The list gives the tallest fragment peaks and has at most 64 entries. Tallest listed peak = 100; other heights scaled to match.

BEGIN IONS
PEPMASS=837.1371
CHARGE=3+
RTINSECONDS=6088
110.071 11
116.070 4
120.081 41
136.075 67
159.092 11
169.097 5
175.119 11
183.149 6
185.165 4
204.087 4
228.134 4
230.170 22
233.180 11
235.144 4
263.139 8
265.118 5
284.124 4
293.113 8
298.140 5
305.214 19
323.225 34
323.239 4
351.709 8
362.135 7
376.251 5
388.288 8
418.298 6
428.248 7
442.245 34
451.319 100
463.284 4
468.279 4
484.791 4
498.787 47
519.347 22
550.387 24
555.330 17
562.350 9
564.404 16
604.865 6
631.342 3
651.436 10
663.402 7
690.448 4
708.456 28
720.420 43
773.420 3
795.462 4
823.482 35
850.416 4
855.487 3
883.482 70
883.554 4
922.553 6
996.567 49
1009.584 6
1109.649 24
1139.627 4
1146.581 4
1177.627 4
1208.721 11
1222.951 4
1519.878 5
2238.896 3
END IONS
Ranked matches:
1. (+304.21)-ASVTGYLLVYESVDGTVK(+304.21) (firm)
Modified residues: a TMTpro tag on the N-terminus and a TMTpro tag on K18
Molecular formula: C102[13C]14H187N21[15N]4O35
Calculated monoisotopic mass: 2508.3973 Da
Precursor mass error: -3.1 ppm
Backbone bonds with an ion: 16 of 17
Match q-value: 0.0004
Organism: Homo sapiens
Measured neutral mass: 2508.389 Da
Stretches of unproven order: Y10-E11
Marked peaks:
ion	m/z
immonium Y	136.075
int. VY-28	235.144
int. VY	263.139
int. YE-28	265.118
int. YE	293.113
cleaved tag	305.214
b1	376.251
y1	451.319
b2	463.284
y2	550.387
b3	562.350
y3	651.436
b4	663.402
y4-18	690.448
y4	708.456
b5	720.420
y5	823.482
a6	855.487
b6	883.482
y6	922.553
b7	996.567
y7	1009.584
b8	1109.649
b9	1208.721

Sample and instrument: Organism(s): Homo sapiens. The proteins were cleaved with trypsin. Fragment spectra were generated by HCD and measured on Orbitrap Exploris 480.